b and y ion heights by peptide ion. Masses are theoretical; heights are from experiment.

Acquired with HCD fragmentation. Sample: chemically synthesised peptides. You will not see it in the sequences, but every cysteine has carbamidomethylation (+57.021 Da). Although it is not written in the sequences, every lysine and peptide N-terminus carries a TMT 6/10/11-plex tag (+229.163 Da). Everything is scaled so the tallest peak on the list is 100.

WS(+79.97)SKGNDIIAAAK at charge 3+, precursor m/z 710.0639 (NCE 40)
(376.276 95) "y(1)"
(416.250 28) "b(1)"
(447.313 59) "y(2)"
(514.273 5) "b(4)++"
(518.350 67) "y(3)"
(551.327 6) "y(9)++"
(583.248 4) "b(2)"
(589.387 100) "y(4)"
(657.318 41) "b(7)++"
(702.471 45) "y(5)"
(713.860 8) "b(8)++"
(729.956 5) "y(10)++"
(773.472 14) "y(11)++"
(815.555 40) "y(6)"
(1044.625 4) "y(8)"
(1101.646 5) "y(9)"

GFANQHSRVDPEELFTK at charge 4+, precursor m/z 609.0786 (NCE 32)
(287.192 2) "b(1)"
(312.700 1) "y(3)++"
(376.276 37) "y(1)"
(376.535 2) "b(8)+++"
(434.260 7) "b(2)"
(442.732 2) "b(6)++"
(447.900 22) "b(10)+++"
(477.323 78) "y(2)"
(480.251 4) "b(11)+++"
(486.248 1) "b(7)++"
(505.297 7) "b(3)"
(523.265 8) "b(12)+++"
(564.299 4) "b(8)++"
(566.280 9) "b(13)+++"
(613.833 3) "b(9)++"
(619.340 9) "b(4)"
(624.392 51) "y(3)"
(671.347 100) "b(10)++"
(719.873 4) "b(11)++"
(737.476 8) "y(4)"
(747.399 8) "b(5)"
(775.425 2) "y(11)++"
(784.394 32) "b(12)++"
(848.916 59) "b(13)++"
(866.518 3) "y(5)"
(884.458 2) "b(6)"
(905.458 9) "b(14)++"
(1092.614 3) "y(7)"
(1341.686 2) "b(10)"

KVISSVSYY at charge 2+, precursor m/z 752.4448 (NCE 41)
(182.081 11) "y(1)"
(345.145 8) "y(2)"
(443.810 81) "b(4)++"
(487.326 100) "b(5)++"
(536.860 21) "b(6)++"
(580.376 14) "b(7)++"
(587.428 34) "b(1)"
(686.497 18) "b(2)"
(799.581 11) "b(3)"
(886.613 12) "b(4)"
(973.645 14) "b(5)"
(1072.713 3) "b(6)"
(1159.745 2) "b(7)"

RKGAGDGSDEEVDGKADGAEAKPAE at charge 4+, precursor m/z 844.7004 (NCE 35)
(148.060 1) "y(1)"
(219.098 3) "y(2)"
(316.150 19) "y(3)"
(372.268 2) "b(2)++"
(386.271 2) "b(1)"
(464.808 2) "b(5)++"
(522.322 100) "b(6)++"
(550.832 3) "b(7)++"
(594.349 2) "b(8)++"
(651.862 50) "b(9)++"
(673.408 8) "y(4)"
(716.383 9) "b(10)++"
(730.397 10) "b(15)+++"
(744.445 11) "y(5)"
(754.076 10) "b(16)+++"
(772.938 2) "y(11)++"
(780.905 13) "b(11)++"
(792.418 95) "b(17)+++"
(801.449 73) "y(12)++"
(811.426 5) "b(18)+++"
(830.439 7) "b(12)++"
(835.105 6) "b(19)+++"
(858.962 4) "y(13)++"
(873.488 5) "y(6)"
(878.119 12) "b(20)+++"
(887.952 48) "b(13)++"
(901.798 6) "b(21)+++"
(908.496 5) "y(14)++"
(944.525 4) "y(7)"
(973.018 4) "y(15)++"
(1001.547 34) "y(8)"
(1037.539 12) "y(16)++"
(1043.636 2) "b(6)"
(1116.573 4) "y(9)"
(1167.079 13) "y(19)++"
(1187.611 3) "y(10)"
(1188.124 3) "b(17)++"

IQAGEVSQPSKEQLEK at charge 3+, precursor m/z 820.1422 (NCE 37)
(343.254 86) "b(1)"
(376.276 62) "y(1)"
(471.313 76) "b(2)"
(505.318 33) "y(2)"
(542.350 33) "b(3)"
(599.371 19) "b(4)"
(616.884 14) "y(6)++"
(618.402 29) "y(3)"
(708.927 100) "y(8)++"
(728.414 86) "b(5)"
(746.461 29) "y(4)"
(772.956 10) "y(9)++"
(792.461 19) "b(11)++"
(816.472 29) "y(10)++"
(827.482 43) "b(6)"
(856.983 24) "b(12)++"
(866.006 24) "y(11)++"
(875.504 29) "y(5)"
(914.514 33) "b(7)"
(921.012 24) "b(13)++"
(930.528 5) "y(12)++"
(959.038 24) "y(13)++"
(977.554 14) "b(14)++"
(994.557 24) "y(14)++"
(1042.075 24) "b(15)++"
(1042.573 67) "b(8)"
(1058.586 33) "y(15)++"
(1226.658 5) "b(10)"
(1232.761 5) "y(6)"
(1319.793 5) "y(7)"
(1416.846 38) "y(8)"
(1631.937 10) "y(10)"

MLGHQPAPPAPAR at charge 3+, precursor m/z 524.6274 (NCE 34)
(175.119 4) "y(1)"
(256.153 6) "y(5)++"
(304.679 68) "y(6)++"
(334.691 23) "b(4)++"
(340.198 1) "y(7)++"
(343.209 57) "y(3)"
(361.211 5) "b(1)"
(388.724 2) "y(8)++"
(398.720 100) "b(5)++"
(414.246 3) "y(4)"
(447.247 13) "b(6)++"
(474.295 4) "b(2)"
(482.765 18) "b(7)++"
(511.299 27) "y(5)"
(531.316 32) "b(3)"
(608.352 82) "y(6)"
(668.375 53) "b(4)"
(679.389 9) "y(7)"
(776.441 81) "y(8)"
(796.434 19) "b(5)"
(904.500 2) "y(9)"
(964.524 3) "b(7)"

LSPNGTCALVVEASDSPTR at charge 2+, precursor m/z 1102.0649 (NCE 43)
(175.119 20) "y(1)"
(276.167 2) "y(2)"
(343.254 49) "b(1)"
(373.219 15) "y(3)"
(430.286 32) "b(2)"
(460.251 100) "y(4)"
(575.278 3) "y(5)"
(641.382 6) "b(4)"
(662.310 3) "y(6)"
(698.403 4) "b(5)"
(733.348 14) "y(7)"
(799.451 4) "b(6)"
(862.390 4) "y(8)"
(959.482 6) "b(7)"
(961.458 6) "y(9)"
(1030.519 10) "b(8)"
(1060.527 4) "y(10)"
(1143.603 7) "b(9)"
(1173.611 3) "y(11)"
(1242.671 2) "b(10)"
(1244.648 3) "y(12)"
(1404.679 2) "y(13)"
(1505.726 1) "y(14)"
(1562.748 1) "y(15)"
(1773.844 2) "y(17)"

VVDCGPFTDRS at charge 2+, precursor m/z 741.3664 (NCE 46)
(262.151 83) "y(2)"
(313.151 3) "y(5)++"
(329.239 91) "b(1)"
(377.178 6) "y(3)"
(428.307 46) "b(2)"
(478.226 12) "y(4)"
(543.334 100) "b(3)"
(625.294 3) "y(5)"
(703.365 36) "b(4)"
(722.347 10) "y(6)"
(760.386 90) "b(5)"
(779.368 12) "y(7)"
(857.439 2) "b(6)"
(939.399 43) "y(8)"
(1004.507 3) "b(7)"
(1054.426 5) "y(9)"
(1153.494 6) "y(10)"